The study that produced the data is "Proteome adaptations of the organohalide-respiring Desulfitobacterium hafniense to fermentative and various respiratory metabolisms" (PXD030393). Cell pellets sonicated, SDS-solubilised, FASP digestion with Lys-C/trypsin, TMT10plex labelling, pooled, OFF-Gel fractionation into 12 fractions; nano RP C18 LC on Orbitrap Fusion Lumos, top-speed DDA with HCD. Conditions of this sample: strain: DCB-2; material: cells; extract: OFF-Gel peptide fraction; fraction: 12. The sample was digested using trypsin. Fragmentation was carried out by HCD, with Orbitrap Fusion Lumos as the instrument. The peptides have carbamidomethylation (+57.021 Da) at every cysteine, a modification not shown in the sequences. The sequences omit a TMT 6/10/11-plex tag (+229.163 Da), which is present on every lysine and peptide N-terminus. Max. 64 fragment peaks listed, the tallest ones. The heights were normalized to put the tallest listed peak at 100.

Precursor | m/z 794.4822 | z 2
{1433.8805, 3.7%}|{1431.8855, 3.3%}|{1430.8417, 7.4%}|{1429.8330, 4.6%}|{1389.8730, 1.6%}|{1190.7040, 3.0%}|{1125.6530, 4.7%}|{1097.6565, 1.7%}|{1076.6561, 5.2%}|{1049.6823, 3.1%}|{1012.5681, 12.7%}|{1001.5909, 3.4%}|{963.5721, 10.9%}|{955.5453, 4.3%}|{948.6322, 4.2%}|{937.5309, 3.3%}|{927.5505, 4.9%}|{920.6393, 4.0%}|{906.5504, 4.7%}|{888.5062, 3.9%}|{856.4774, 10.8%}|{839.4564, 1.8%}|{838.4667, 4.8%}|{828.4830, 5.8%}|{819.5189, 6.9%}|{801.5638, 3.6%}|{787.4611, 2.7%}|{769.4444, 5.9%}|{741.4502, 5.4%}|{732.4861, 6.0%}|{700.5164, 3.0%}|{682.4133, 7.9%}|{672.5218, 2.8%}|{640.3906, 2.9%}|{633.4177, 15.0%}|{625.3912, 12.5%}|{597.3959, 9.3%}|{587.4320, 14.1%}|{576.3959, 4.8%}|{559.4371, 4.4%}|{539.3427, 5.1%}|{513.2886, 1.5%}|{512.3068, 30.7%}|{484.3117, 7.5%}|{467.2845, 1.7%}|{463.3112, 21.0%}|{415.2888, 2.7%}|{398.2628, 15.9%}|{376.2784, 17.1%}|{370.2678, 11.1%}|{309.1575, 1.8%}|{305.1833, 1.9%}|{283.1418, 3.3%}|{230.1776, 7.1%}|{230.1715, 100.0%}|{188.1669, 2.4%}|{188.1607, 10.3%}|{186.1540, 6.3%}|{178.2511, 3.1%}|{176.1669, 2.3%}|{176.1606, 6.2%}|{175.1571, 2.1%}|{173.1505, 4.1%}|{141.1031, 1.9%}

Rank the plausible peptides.
PANLGSSVGISK (confident)

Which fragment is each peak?
  376.2784 y1
  463.3112 y2
  576.3959 y3
  633.4177 y4
  732.4861 y5
  819.5189 y6
  906.5504 y7
  963.5721 y8
  1076.6561 y9
  1190.7040 y10
  398.2628 b2
  512.3068 b3
  625.3912 b4
  682.4133 b5
  769.4444 b6
  856.4774 b7
  955.5453 b8
  1012.5681 b9
  1125.6530 b10
  838.4667 b7-H2O
  839.4564 b7-NH3
  937.5309 b8-H2O
  370.2678 a2
  484.3117 a3
  597.3959 a4
  741.4502 a6
  828.4830 a7
  927.5505 a8
  1097.6565 a10
  230.1715 intact tag

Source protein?
D-alanine--D-alanine ligase (ddl, B8FWD5), residues 184 to 195.

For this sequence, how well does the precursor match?
We calculate m/z 794.4772, so the error is +6.4 ppm.

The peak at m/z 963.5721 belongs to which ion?
Peak m/z 963.5721 -> y8: the last 8 residues (GSSVGISK), charge 1+.